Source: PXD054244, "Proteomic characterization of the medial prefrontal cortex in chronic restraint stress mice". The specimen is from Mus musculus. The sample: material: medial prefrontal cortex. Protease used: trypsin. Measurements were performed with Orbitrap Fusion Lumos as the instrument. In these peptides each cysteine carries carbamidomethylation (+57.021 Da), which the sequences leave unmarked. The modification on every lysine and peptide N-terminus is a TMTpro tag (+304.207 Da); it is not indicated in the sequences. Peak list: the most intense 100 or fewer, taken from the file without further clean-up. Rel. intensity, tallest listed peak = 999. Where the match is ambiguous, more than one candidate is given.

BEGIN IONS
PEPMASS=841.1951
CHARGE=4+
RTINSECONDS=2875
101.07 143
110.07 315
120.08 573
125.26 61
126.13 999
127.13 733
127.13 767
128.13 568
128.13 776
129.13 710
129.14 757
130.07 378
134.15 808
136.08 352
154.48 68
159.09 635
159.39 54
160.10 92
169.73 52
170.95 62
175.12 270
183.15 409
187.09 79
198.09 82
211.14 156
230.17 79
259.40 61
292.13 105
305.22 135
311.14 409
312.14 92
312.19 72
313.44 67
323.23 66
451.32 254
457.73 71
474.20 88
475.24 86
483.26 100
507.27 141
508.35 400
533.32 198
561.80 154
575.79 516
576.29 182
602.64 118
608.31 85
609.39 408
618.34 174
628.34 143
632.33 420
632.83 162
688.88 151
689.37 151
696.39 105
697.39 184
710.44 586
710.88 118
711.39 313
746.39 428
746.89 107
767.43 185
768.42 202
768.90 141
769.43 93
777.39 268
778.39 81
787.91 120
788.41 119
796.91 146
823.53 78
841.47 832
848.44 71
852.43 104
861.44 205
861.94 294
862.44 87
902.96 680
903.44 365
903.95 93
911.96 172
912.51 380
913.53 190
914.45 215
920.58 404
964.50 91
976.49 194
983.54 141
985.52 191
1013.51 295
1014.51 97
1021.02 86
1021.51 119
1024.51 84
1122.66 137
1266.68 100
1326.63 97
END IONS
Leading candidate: GWNDHVHILDTETFAWSQPITTGK
Probability correct: 99%
Lower-ranked matches: none found
Mods: only the fixed ones
Monoisotopic mass: 3360.7388 Da
Error: +3.7 ppm
Share of listed intensity explained: 69%
Observed mass: 3360.751 Da
Ion assignments: 101.07 (imm Q), 110.07 (imm H), 120.08 (imm F), 126.13 (tag reporter), 127.13 (tag reporter), 127.13 (tag reporter), 128.13 (tag reporter), 128.13 (tag reporter), 129.13 (tag reporter), 129.14 (tag reporter), 134.15 (tag reporter), 159.09 (imm W), 160.10 (imm W 13C), 183.15 (internal PI-CO), 211.14 (internal PI), 305.22 (intact tag), 312.19 (internal PIT), 451.32 (y1+), 457.73 (b5++), 507.27 (b6++), 508.35 (y2+), 575.79 (b7++), 576.29 (b7++ 13C), 608.31 (b13+++), 609.39 (y3+), 632.33 (b8++), 632.83 (b8++ 13C), 688.88 (b9++), 710.44 (y4+), 746.39 (b10++), 746.89 (b10++ 13C), 777.39 (b4+), 787.91 (b11-H2O++), 788.41 (b11-H2O++ 13C), 796.91 (b11++), 823.53 (y5+), 852.43 (b12-H2O++), 861.44 (b12++), 861.94 (b12++ 13C), 862.44 (b12++ 13C2), 902.96 (b13-H2O++), 903.44 (b13-NH3++), 911.96 (b13++), 914.45 (b5+), 920.58 (y6+), 976.49 (b14-H2O++), 985.52 (a6+), 1013.51 (b6+), 1021.02 (b15++)